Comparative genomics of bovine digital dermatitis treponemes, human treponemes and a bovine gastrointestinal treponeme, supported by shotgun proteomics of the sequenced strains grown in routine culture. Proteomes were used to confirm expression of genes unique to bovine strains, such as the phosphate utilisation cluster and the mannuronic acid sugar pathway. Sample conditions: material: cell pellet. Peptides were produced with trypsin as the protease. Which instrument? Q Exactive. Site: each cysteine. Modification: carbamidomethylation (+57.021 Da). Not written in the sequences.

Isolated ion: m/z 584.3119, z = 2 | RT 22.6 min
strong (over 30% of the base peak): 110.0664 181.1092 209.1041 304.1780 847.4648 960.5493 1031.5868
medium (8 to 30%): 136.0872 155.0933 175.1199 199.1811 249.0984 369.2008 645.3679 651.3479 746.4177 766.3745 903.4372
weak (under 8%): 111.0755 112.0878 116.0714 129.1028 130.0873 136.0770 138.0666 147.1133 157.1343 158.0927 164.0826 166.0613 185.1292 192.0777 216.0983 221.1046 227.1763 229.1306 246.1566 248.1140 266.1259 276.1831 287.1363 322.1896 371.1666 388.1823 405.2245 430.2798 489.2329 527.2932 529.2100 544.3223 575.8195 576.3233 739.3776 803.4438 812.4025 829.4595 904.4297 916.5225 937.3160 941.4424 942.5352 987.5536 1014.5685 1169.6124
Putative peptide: IIESQIDHGR
Confidence in the match: 90%
Runners-up: none close
Modified residues: none
Molecular formula: C49H82N16O17
Precursor error: +4.2 ppm
Share of listed intensity explained: 8%
Bond coverage: 4 of 9
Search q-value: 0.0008
From protein: Translation initiation factor IF-2 (infB, A0AAE6IRQ9)
Precursor neutral mass: 1166.609 Da
Stretches of unproven order: S4-D7, H8-G9
Explained peaks: 175.1199 y1+; 369.2008 y3+; 199.1811 a2+; 158.0927 y1-NH3+; 112.0878 immonium R-NH3; 812.4025 y7+; 941.4424 y8+; 227.1763 b2+
Probably co-isolated: HALTTTNAIAR [z=2] - 209.1041 b2+; 246.1566 y2+; 322.1896 b3+; 430.2798 y4+; 544.3223 y5+; 645.3679 y6+; 739.3776 b7+; 746.4177 y7+; 847.4648 y8+; 960.5493 y9+; 1031.5868 y10+